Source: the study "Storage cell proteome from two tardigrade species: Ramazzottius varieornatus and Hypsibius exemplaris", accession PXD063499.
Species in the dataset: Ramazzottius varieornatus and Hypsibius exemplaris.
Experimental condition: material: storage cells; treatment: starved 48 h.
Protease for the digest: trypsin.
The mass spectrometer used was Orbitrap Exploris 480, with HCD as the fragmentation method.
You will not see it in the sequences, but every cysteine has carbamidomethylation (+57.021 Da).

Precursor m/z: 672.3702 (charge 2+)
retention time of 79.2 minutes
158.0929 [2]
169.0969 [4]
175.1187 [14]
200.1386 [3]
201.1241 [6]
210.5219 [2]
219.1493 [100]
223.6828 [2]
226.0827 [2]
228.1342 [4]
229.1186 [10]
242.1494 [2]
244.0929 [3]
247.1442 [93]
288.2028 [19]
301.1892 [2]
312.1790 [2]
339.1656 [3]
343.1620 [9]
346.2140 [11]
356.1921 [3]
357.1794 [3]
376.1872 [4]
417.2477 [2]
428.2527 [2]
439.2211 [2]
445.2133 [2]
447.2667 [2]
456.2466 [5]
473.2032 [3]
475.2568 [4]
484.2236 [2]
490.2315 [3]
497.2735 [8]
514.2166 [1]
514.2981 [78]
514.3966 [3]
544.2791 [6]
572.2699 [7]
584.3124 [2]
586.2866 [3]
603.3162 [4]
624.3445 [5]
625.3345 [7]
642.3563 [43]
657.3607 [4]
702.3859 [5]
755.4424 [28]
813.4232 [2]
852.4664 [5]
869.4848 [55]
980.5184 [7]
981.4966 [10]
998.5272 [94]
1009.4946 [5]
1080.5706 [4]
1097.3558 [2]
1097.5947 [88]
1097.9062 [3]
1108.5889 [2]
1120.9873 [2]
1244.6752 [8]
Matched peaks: 175.1187 -> y1 +R, 288.2028 -> y2 +L, 417.2477 -> y3 +E, 514.2981 -> y4 +P, 642.3563 -> y5 +Q, 755.4424 -> y6 +L, 869.4848 -> y7 +N, 998.5272 -> y8 +E, 1097.5947 -> y9 +V, 1244.6752 -> y10 +F, 247.1442 -> b2 +VF, 346.2140 -> b3 +V, 475.2568 -> b4 +E, 702.3859 -> b6 +NL, 158.0929 -> y1-NH3, 497.2735 -> y4-NH3, 624.3445 -> y5-H2O, 625.3345 -> y5-NH3, 852.4664 -> y7-NH3, 980.5184 -> y8-H2O, 981.4966 -> y8-NH3, 1080.5706 -> y9-NH3, 572.2699 -> b5-NH3, 813.4232 -> b7-NH3, 219.1493 -> a2, 200.1386 -> int. NL-CO, 201.1241 -> int. VE-CO, 226.0827 -> int. EN-H2O, 228.1342 -> int. NL, 229.1186 -> int. VE, 242.1494 -> int. LQ, 244.0929 -> int. EN, 339.1656 -> int. ENL-H2O, 343.1620 -> int. VEN, 356.1921 -> int. NLQ, 357.1794 -> int. ENL, 376.1872 -> int. FVE, 456.2466 -> int. VENL, 490.2315 -> int. FVEN
Peptide matches:
* VFVENLQPELR (prob. 99%)
Formula: C61H98N16O18 | Theoretical neutral mass: 1342.7245 Da | Mass error: +1.0 ppm | Explained intensity: 93% | Bond coverage: 10 of 10 | Source protein: Peptidase M12A domain-containing protein (RvY_04544-1, A0A1D1UYP5) | Protein positions: 175-185